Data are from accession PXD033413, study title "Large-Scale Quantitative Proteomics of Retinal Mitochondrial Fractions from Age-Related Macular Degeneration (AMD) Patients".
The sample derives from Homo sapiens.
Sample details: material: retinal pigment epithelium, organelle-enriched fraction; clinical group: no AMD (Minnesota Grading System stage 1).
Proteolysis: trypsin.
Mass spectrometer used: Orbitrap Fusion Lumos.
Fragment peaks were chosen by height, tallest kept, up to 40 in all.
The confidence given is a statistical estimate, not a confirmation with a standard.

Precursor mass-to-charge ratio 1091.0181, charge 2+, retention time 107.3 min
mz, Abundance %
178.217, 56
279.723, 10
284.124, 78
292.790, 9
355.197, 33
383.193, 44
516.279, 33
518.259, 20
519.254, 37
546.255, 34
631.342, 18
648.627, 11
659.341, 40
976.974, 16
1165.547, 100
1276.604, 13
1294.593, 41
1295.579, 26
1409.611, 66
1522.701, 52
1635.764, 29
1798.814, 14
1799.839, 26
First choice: PADVYLIDEPSAYLDSEQR
Certainty: 0.90
Modifications: none; Molecular formula: C96H145N23O35; Mass error: -2.6 ppm; Share of listed intensity explained: 75%; Bond coverage: 8 of 18; From protein: ATP-binding cassette sub-family E member 1 (ABCE1, P61221); Protein positions: 479-497; Species: Homo sapiens; Precursor neutral mass: 2180.022 Da; Residues the ladder does not order: P1-D3, P10-D15, S16-R19
Ion assignments: {"b3": 284.124, "a4": 355.197, "b4": 383.193, "a5": 518.259, "y4": 519.254, "b5": 546.255, "a6": 631.342, "b6": 659.341, "y10": 1165.547, "y11": 1294.593, "y12": 1409.611, "y13": 1522.701, "y14": 1635.764, "y15": 1798.814}